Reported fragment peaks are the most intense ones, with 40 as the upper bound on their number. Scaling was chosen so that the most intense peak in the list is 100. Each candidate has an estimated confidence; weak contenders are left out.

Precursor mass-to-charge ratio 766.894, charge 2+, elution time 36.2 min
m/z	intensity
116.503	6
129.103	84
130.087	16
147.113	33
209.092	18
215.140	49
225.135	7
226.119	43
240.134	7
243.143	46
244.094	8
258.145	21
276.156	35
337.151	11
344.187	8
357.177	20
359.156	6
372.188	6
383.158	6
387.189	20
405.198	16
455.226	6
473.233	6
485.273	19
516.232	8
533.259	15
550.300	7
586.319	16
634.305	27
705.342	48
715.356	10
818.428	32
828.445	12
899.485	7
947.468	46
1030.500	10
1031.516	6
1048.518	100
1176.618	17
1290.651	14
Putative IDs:
* LENKTEIATQEEK, probability 0.99
Modifications: none
Formula: C64H109N17O26
Calculated mass: 1531.7730 Da
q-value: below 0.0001
Precursor neutral mass: 1531.773 Da
Order not fixed by the main ion series: L1-E2
Peak annotations: y1-H2O (129.103); y1-NH3 (130.087); y1 (147.113); a2 (215.140); int(NK) (243.143); int(EN) (244.094); y2-H2O (258.145); y2 (276.156); b3 (357.177); int(TQE) (359.156); int(ENK) (372.188); y3-H2O (387.189); y3 (405.198); int(ENKT) (473.233); b4 (485.273); y4-NH3 (516.232); y4 (533.259); b5 (586.319); y5 (634.305); y6 (705.342); b6 (715.356); y7 (818.428); b7 (828.445); b8 (899.485); y8 (947.468); y9-H2O (1030.500); y9 (1048.518); y10 (1176.618); y11 (1290.651)

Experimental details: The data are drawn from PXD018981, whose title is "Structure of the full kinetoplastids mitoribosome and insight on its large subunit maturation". The study's record names Leishmania tarentolae and Trypanosoma cruzi cruzi. Enzyme: trypsin. How were the spectra acquired? On Q Exactive, using HCD.